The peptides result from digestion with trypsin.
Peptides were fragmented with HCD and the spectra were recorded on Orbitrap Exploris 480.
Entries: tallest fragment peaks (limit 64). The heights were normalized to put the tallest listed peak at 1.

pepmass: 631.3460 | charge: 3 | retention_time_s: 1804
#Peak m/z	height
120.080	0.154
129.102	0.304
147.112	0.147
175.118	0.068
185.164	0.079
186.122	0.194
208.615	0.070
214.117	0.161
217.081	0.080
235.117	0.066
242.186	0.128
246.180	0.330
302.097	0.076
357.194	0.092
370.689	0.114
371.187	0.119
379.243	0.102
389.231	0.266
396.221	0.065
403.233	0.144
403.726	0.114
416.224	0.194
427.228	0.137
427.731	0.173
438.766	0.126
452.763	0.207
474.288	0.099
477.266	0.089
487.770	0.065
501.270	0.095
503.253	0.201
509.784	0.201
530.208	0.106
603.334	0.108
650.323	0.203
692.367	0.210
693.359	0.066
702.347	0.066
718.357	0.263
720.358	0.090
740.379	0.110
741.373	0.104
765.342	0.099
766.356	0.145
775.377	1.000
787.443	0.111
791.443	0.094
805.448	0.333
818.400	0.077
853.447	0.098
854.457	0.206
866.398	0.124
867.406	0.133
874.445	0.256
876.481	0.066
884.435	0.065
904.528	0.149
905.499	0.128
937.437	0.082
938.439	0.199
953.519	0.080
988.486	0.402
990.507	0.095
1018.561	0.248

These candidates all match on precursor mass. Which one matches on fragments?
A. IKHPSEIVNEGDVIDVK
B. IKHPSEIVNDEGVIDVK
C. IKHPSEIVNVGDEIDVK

Final answer: C, IKHPSEIVNVGDEIDVK. The b and y ion matches total 14 for A, 14 for B and 17 for C.

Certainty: 0.90
Explained peaks: 129.102 -> y1-H2O; 147.112 -> y1; 186.122 -> int VN-CO; 214.117 -> int VN; 217.081 -> int SE; 235.117 -> int HP; 242.186 -> b2; 246.180 -> y2; 302.097 -> int GDE; 379.243 -> b3; 403.233 -> b7^2; 452.763 -> b8^2; 474.288 -> y4; 501.270 -> b9-NH3^2; 509.784 -> b9^2; 603.334 -> y5; 692.367 -> b6; 718.357 -> y6; 775.377 -> y7; 787.443 -> b7-H2O; 805.448 -> b7; 874.445 -> y8; 904.528 -> b8; 988.486 -> y9; 1018.561 -> b9